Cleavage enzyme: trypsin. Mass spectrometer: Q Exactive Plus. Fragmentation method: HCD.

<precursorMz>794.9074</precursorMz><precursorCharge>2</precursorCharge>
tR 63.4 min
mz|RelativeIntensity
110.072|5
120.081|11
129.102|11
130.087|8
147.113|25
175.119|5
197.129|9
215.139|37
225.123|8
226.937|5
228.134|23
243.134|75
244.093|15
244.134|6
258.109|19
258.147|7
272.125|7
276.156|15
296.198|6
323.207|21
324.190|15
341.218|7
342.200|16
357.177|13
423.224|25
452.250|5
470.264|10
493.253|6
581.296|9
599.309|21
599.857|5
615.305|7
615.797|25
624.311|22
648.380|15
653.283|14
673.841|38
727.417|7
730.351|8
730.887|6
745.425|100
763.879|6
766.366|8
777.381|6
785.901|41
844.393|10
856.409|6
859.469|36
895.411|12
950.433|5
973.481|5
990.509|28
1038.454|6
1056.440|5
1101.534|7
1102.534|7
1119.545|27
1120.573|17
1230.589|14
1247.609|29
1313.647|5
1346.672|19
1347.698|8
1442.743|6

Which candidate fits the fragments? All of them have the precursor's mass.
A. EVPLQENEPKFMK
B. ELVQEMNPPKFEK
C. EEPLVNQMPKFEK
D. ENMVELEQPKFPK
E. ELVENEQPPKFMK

Final answer: B, ELVQEMNPPKFEK. b and y ions matched to peaks: 1 for A, 19 for B, 6 for C, 2 for D and 7 for E.

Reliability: 99%
Peak labels: 120.081 [F immonium] | 129.102 [y1-H2O] | 130.087 [y1-NH3] | 147.113 [y1] | 215.139 [a2] | 225.123 [b2-H2O] | 228.134 [int(VQ)] | 243.134 [b2] | 258.109 [int(QE)] | 258.147 [y2-H2O] | 276.156 [y2] | 323.207 [int(PPK)] | 324.190 [b3-H2O] | 341.218 [int(LVQ)] | 342.200 [b3] | 357.177 [int(VQE)] | 423.224 [y3] | 452.250 [b4-H2O] | 470.264 [b4] | 581.296 [b5-H2O] | 599.309 [b5] | 615.305 [y10-H2O++] | 615.797 [y10-NH3++] | 624.311 [y10++] | 648.380 [y5] | 673.841 [y11++] | 727.417 [y6-H2O] | 730.351 [b6] | 745.425 [y6] | 785.901 [parent-H2O++] | 844.393 [b7] | 859.469 [y7] | 973.481 [y8-NH3] | 990.509 [y8] | 1101.534 [y9-H2O] | 1102.534 [y9-NH3] | 1119.545 [y9] | 1230.589 [y10-NH3] | 1247.609 [y10] | 1313.647 [b11] | 1346.672 [y11] | 1442.743 [y12-NH3]